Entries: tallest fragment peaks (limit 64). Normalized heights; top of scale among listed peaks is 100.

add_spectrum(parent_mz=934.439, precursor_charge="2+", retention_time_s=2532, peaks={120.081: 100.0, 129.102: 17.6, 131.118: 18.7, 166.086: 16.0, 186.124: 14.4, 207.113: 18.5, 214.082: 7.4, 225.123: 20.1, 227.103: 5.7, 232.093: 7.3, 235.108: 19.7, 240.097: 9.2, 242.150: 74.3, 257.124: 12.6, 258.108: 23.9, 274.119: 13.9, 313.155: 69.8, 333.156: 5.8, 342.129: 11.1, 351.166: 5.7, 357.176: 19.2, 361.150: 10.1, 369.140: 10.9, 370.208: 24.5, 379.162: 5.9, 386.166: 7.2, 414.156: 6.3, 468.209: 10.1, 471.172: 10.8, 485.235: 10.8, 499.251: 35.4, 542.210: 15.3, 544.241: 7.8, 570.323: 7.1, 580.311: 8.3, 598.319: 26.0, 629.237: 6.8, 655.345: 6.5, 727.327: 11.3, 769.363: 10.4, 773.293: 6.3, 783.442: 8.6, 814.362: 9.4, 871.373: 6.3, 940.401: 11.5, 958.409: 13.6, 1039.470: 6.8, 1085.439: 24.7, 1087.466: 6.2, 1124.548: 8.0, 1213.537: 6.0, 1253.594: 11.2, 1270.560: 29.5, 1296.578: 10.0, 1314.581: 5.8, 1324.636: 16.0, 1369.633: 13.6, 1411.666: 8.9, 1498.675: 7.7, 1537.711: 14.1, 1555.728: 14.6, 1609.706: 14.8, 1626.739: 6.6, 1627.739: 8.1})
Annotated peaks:
166.086 → y1
313.155 → y2
544.241 → y5
1085.439 → y10
1213.537 → y11
1270.560 → y12
1369.633 → y13
1498.675 → y14
1626.739 → y15
242.150 → b2
370.208 → b3
499.251 → b4
598.319 → b5
655.345 → b6
783.442 → b7
1124.548 → b10
1253.594 → b11
1324.636 → b12
1411.666 → b13
1555.728 → b15
1609.706 → y15-NH3
225.123 → b2-NH3
580.311 → b5-H2O
1537.711 → b15-H2O
769.363 → b15-H2O^2
570.323 → a5
186.124 → internal GK
207.113 → internal SF-CO
214.082 → internal SGS-H2O
227.103 → internal PE
232.093 → internal SGS
235.108 → internal SF
240.097 → internal QE-H2O
257.124 → internal QQ
258.108 → internal QE
342.129 → internal PED
357.176 → internal QEV
379.162 → internal SGSF
386.166 → internal QQE
471.172 → internal PEDE
485.235 → internal QQEV
542.210 → internal PEDEA
629.237 → internal PEDEAS
120.081 → imm F
1627.739 → y15 M+1
Peptide matches:
#1 IQQEVGKPEDEASGSFF, 0.99
Mods: none
Molecular formula: C82H122N20O30
Intensity explained: 81%
Cleavages seen: 12 of 16
Protein: Protein transport protein Sec16A (SEC16A, O15027)
Species: Homo sapiens
Measured neutral mass: 1866.863 Da

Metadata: Sample source (organism): Homo sapiens. Conditions of this sample: strain: HEK 293T; extract: chymotrypsin digest. Peptides were generated by digestion with chymotrypsin. The spectra come from Q Exactive, and fragmentation was by HCD.